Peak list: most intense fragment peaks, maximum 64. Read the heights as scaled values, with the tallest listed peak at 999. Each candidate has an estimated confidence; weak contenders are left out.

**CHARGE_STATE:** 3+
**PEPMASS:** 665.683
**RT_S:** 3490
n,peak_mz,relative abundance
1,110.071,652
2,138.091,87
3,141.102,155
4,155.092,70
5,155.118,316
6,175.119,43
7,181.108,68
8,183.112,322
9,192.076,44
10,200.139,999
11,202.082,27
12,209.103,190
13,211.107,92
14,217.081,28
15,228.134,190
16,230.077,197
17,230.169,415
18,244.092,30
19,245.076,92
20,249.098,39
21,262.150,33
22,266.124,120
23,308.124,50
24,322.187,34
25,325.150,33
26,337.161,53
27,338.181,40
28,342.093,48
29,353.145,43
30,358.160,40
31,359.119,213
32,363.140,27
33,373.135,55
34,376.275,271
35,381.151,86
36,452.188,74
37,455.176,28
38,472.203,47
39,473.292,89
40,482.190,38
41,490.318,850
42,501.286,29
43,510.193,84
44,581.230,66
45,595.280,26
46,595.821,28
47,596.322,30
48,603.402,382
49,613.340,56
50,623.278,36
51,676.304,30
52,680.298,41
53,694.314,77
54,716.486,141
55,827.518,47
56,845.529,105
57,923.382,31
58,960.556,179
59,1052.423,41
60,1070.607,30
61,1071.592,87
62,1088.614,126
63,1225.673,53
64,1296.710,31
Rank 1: NLNDEIAHQDELINK[TMT6plex]
Probability: 99%
Competing matches: n/a
Mods: a TMT 6/10/11-plex tag on K15 | Bonds covered: 10 of 14 | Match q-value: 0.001 | Residues whose order the peaks leave open: N1-L2, N3-I6
Explained peaks: Imm-H 110.071, internal AH-CO 181.108, a2+ 200.139, internal ND-CO 202.082, internal AH 209.103, b2-NH3+ 211.107, internal DE-CO 217.081, b2+ 228.134, internal ND 230.077, whole tag 230.169, internal QD 244.092, internal DE 245.076, internal HQ 266.124, internal IAH 322.187, b3-NH3+ 325.150, internal AHQ 337.161, internal DEI 358.160, internal NDE 359.119, internal QDE 373.135, y1+ 376.275, internal HQD 381.151, internal AHQD 452.188, internal LNDE 472.203, y2-NH3+ 473.292, y2+ 490.318, internal HQDE 510.193, y3+ 603.402, y8++ 613.340, y4+ 716.486, y5-H2O+ 827.518, y5+ 845.529, y6+ 960.556, y7-H2O+ 1070.607, y7-NH3+ 1071.592, y7+ 1088.614, y8+ 1225.673, y9+ 1296.710

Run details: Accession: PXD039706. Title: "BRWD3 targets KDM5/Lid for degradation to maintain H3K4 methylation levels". Origin (species): Drosophila melanogaster. The sample: material: embryos; time: 18-24 h after egg laying; extract: anti-HA immunoprecipitation; mixed conditions: BRWD3-HA IP and Oregon-R control IP, 3 replicates each. The protein sample was treated with trypsin for digestion. Note that the data were acquired on Orbitrap Fusion with HCD fragmentation.